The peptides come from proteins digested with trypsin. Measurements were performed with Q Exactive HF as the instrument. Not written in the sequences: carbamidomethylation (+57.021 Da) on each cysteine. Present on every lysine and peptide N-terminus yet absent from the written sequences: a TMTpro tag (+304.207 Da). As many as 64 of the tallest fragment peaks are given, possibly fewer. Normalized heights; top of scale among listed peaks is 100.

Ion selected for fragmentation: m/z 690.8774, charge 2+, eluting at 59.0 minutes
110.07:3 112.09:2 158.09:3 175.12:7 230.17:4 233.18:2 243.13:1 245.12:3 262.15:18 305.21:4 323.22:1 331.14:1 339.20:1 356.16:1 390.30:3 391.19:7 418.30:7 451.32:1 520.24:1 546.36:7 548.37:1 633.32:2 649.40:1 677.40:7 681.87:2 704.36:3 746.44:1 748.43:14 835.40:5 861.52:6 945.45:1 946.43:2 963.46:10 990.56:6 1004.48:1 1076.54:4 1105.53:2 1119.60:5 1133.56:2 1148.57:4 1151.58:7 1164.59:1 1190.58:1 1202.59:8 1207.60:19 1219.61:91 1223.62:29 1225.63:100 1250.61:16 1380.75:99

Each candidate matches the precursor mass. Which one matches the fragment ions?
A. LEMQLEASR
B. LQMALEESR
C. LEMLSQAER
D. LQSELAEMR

LQMALEESR, listed as B. Matching b and y ions: 5 for A, 15 for B, 3 for C and 5 for D.

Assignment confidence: 0.99
What each peak is: 175.12 = y(1), 262.15 = y(2), 391.19 = y(3), 520.24 = y(4), 633.32 = y(5), 704.36 = y(6), 835.40 = y(7), 963.46 = y(8), 418.30 = b(1), 546.36 = b(2), 677.40 = b(3), 748.43 = b(4), 861.52 = b(5), 990.56 = b(6), 1119.60 = b(7), 158.09 = y(1)-NH3, 245.12 = y(2)-NH3, 945.45 = y(8)-H2O, 946.43 = y(8)-NH3, 390.30 = a(1), 649.40 = a(3), 681.87 = prec-H2O²⁺, 1380.75 = prec, 331.14 = internal QMA, 112.09 = imm R-NH3, 305.21 = cleaved tag